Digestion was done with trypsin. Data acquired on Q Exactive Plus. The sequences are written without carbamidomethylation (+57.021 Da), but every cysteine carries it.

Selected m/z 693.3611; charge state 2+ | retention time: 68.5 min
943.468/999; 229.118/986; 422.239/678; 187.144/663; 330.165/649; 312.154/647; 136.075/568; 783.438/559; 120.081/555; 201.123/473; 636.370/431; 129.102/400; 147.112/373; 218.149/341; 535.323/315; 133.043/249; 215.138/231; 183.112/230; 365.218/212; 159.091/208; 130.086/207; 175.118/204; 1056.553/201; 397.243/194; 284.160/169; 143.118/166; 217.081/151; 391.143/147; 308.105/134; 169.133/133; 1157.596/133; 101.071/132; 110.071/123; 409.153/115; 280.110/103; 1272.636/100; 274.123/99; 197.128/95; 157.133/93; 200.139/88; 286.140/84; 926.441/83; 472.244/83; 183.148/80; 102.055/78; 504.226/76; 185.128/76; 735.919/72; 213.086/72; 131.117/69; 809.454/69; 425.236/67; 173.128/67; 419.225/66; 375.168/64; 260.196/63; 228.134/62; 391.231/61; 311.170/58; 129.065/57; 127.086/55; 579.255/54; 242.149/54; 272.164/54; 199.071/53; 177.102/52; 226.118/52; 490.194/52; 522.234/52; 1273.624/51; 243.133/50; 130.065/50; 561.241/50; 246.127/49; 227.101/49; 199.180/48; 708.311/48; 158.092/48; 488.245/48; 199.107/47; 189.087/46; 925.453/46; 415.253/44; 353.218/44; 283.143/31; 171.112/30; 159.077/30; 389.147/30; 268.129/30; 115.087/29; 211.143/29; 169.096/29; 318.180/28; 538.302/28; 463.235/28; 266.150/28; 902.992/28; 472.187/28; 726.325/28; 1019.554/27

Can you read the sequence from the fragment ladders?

The precursor m/z of 693.3611 at charge 2+ translates to a neutral mass of 1384.708 Da.

The y ions, taken from the C-terminus, build up from water plus a proton (19.018):
y1 147.112: +128.094 = K
y2 218.149: +71.037 = A
y3 365.218: +147.069 = F
y4 422.239: +57.021 = G
y5 535.323: +113.084 = L/I
y6 636.370: +101.047 = T
y7 783.438: +147.068 = F
y8 943.468: +160.030 = C(+57.02)
y9 1056.553: +113.085 = L/I
y10 1157.596: +101.043 = T
y11 1272.636: +115.040 = D
Beyond the last y ion, up to the whole peptide (MH+): 113.08 = L/I

b ions in order from the N-terminus, measured from a proton (1.007):
b2 229.118: +228.111 = a gap, perhaps D + L/I, or E + V, or M + P
b3 330.165: +101.047 = T

The matching sequence is LDTLCFTLGFAK, which has a calculated mass of 1384.706 Da. The steps do not tell L from I, so the letters chosen there are not shown by the ladders.

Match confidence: confident
Annotated peaks: 943.468 y8; 229.118 b2; 422.239 y4; 187.144 internal TL-CO; 330.165 b3; 312.154 b3-H2O; 783.438 y7; 120.081 immonium F; 201.123 a2; 636.370 y6; 129.102 y1-H2O; 147.112 y1; 218.149 y2; 535.323 y5; 133.043 immonium C(cam); 215.138 internal TL; 365.218 y3; 130.086 y1-NH3; 1056.553 y9; 143.118 internal LG-CO; 217.081 internal DT; 391.143 internal CFT-H2O; 308.105 internal CF; 1157.596 y10; 409.153 internal CFT; 280.110 internal CF-CO; 1272.636 y11; 274.123 internal LC; 197.128 internal TL-H2O; 200.139 y2-H2O; 926.441 y8-NH3; 425.236 b4-H2O; 419.225 internal FTLG; 375.168 internal TLC; 199.071 internal DT-H2O; 490.194 internal DTLC; 522.234 internal TLCF; 246.127 internal LC-CO; 189.087 internal DT-CO; 925.453 y8-H2O; 171.112 internal LG; 318.180 internal LGF; 463.235 y8-H2O^2